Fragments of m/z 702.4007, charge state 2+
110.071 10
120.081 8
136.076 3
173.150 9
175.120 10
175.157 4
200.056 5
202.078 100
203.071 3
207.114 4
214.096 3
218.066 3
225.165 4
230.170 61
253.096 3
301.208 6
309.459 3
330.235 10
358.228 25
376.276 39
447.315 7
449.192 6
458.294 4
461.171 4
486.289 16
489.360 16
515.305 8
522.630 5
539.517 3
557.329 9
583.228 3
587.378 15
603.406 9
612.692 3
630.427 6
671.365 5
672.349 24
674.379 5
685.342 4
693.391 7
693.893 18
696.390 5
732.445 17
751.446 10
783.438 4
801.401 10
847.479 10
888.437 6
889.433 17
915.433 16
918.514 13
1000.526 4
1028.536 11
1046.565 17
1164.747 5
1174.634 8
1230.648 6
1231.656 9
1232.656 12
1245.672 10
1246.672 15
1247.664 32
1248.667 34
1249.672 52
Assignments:
376.276,y1 +K(+229.16)
489.360,y2 +L
603.406,y3 +N
732.445,y4 +E
847.479,y5 +D
918.514,y6 +A
1046.565,y7 +Q
358.228,b1 +(+229.16)-Q
486.289,b2 +Q
557.329,b3 +A
672.349,b4 +D
801.401,b5 +E
915.433,b6 +N
1028.536,b7 +L
330.235,a1
458.294,a2
1000.526,a7
693.391,p-H2O 2+
693.893,p-NH3 2+
230.170,tag ion
Proposed sequence: (+229.16)-QQADENLK(+229.16) (prob. 99%)
Modifications: a TMT 6/10/11-plex tag on the N-terminus and a TMT 6/10/11-plex tag on K8
Chemical formula: C54[13C]8H104N14[15N]2O20
Theoretical neutral mass: 1402.7822 Da
Matched intensity: 41%
Bond coverage: 7 of 7
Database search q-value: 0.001
Neutral mass: 1402.787 Da
Termini: one end was not made by the enzyme
Stretches of unproven order: none

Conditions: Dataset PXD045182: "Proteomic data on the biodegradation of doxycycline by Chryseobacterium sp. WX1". Sample organism: Chryseobacterium sp. P567. Sample conditions: strain: WX1; material: cells; time: 24 h; medium: doxycycline degradation medium. Digest: trypsin. The mass spectrometer used was Orbitrap Exploris 480, with HCD as the fragmentation method.